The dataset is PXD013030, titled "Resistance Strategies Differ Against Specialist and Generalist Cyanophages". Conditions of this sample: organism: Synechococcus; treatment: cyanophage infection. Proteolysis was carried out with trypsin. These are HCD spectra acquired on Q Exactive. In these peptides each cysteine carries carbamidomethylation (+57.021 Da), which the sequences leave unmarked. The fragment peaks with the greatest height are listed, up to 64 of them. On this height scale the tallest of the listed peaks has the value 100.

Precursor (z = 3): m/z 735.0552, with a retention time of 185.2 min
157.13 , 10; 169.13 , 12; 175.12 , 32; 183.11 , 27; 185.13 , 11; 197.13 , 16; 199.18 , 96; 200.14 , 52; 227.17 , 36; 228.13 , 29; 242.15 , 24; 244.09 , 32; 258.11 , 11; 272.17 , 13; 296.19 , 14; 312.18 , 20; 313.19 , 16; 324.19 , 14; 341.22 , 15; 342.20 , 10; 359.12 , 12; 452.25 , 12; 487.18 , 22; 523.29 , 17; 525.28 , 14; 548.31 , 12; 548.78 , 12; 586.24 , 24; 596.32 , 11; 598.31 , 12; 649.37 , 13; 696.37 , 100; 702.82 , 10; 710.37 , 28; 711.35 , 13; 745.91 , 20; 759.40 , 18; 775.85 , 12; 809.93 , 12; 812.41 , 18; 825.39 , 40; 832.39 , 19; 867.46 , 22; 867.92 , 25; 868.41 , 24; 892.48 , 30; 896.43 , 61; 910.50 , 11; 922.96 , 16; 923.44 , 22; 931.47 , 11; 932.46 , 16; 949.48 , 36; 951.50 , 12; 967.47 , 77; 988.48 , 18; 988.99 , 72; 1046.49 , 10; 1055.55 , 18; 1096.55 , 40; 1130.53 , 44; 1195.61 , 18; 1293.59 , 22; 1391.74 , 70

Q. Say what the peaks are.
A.
548.31  y5
649.37  y6
949.48  y9
1096.55  y10
548.78  y10++
1195.61  y11
598.31  y11++
1391.74  y13
696.37  y13++
745.91  y14++
809.93  y15++
867.46  y16++
931.47  y17++
988.99  y18++
227.17  b2
342.20  b3
812.41  b7
932.46  y9-NH3
922.96  y17-NH3++
324.19  b3-H2O
452.25  b4-H2O
199.18  a2
169.13  internal-VP-CO
197.13  internal-VP
244.09  internal-DQ
296.19  internal-VPV
359.12  internal-DQD
487.18  internal-DQDQ

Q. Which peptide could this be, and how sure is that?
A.
* LIDQDQVPVVFGGWTSASRK (confidence 99%)
Likely interfering peptide: QVLQALEQYYAADNANVHR (3+), giving y1 175.12, b2 228.13, y2 312.18, b3 341.22, y4 525.28, y6 710.37, y7 825.39, y8 896.43, y9 967.47, y10 1130.53, y11 1293.59